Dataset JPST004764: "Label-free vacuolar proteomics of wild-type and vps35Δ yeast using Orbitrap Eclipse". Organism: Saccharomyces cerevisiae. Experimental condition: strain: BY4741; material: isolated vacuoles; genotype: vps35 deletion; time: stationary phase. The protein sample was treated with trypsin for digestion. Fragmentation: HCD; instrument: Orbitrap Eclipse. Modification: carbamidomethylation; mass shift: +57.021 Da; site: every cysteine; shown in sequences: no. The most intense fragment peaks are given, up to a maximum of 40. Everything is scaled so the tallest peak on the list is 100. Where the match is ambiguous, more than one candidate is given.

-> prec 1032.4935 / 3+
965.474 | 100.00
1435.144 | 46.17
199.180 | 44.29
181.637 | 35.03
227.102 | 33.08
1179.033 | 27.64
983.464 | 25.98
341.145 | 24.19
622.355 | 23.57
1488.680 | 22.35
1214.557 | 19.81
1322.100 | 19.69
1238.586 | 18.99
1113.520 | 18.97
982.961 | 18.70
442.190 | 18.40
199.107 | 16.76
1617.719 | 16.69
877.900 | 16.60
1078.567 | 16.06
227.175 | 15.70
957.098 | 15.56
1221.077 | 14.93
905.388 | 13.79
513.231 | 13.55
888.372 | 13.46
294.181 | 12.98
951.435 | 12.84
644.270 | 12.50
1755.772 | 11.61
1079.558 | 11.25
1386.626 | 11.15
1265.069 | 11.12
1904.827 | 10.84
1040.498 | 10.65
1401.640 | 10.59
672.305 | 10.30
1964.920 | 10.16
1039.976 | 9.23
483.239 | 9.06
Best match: ILPENTAMFNPLHESYCLPMDTNLFK
Certainty: near certain
Modified residues: only the fixed ones
Chemical formula: C139H211N33O41S3
Theoretical neutral mass: 3094.4602 Da
Error: -0.5 ppm
Explained intensity: 83%
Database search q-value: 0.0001
Source protein: Nucleoporin POM152 (POM152, P39685)
Location: 244-269
Species: Saccharomyces cerevisiae
Observed mass: 3094.459 Da
Residues whose order the peaks leave open: P11-L12, P19-D21, T22-L24, F25-K26
Matched peaks: 965.474 -> y8; 1435.144 -> y24 2+; 199.180 -> a2; 227.102 -> internal PE; 1179.033 -> y19 2+; 983.464 -> y16 2+ isotope; 341.145 -> internal PEN; 622.355 -> y5; 1488.680 -> y12; 1214.557 -> y20 2+; 1322.100 -> y22 2+; 1238.586 -> y10; 1113.520 -> y18 2+; 982.961 -> y16 2+; 442.190 -> internal PENT; 199.107 -> internal PE-CO; 1617.719 -> y13; 877.900 -> y14 2+; 1078.567 -> y9; 227.175 -> b2; 957.098 -> y24 3+; 513.231 -> internal PENTA; 294.181 -> y2; 644.270 -> internal PENTAM; 1386.626 -> y23 2+; 1265.069 -> y21 2+; 1401.640 -> y11; 672.305 -> internal PMDTNL; 1964.920 -> y16; 1039.976 -> y17 2+; 483.239 -> y8 2+